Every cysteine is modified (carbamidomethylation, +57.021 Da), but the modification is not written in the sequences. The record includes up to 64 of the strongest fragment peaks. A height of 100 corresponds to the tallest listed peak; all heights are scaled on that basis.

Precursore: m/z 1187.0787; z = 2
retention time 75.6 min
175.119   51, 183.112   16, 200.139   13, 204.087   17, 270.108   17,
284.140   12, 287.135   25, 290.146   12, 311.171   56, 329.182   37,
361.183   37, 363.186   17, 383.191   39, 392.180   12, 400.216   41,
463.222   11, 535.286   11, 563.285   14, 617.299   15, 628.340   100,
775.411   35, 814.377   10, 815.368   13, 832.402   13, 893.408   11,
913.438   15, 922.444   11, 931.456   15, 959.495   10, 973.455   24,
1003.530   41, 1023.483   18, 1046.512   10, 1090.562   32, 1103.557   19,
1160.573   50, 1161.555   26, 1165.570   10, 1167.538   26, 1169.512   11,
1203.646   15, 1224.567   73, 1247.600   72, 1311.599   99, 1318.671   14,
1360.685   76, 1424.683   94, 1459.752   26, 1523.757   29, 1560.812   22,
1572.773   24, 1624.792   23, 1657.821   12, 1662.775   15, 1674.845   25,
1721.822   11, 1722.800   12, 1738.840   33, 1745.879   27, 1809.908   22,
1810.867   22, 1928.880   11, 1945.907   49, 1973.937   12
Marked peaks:
y3 +SEK	363.186
y9	1003.530
y10 +S	1090.562
y11 +L	1203.646
y12 +D	1318.671
y15 +NDD	1662.775
y17 +PW	1945.907
y17++	973.455
b3 +VTQ	329.182
y17-NH3	1928.880
b2-H2O	183.112
b3-H2O	311.171
b8-H2O	922.444
Peptide matches:
- VTQVPWNDDDLSPETSLISEK | 0.90
Modifications: none
Elemental formula: C103H161N25O39
Calculated monoisotopic mass: 2372.1384 Da
Share of listed intensity explained: 19%
Bond coverage: 8 of 20
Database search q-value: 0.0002
Protein match: methylenetetrahydrofolate reductase (NADPH) (DPMN_130611, A0A9D4H824)
Location: 447-467
Residues whose order the peaks leave open: V1-Q3, P5-W6, N7-D9, P13-I18, S19-K21

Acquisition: Taxonomy: Dreissena polymorpha. The enzyme used for digestion was trypsin. These spectra were measured on Q Exactive.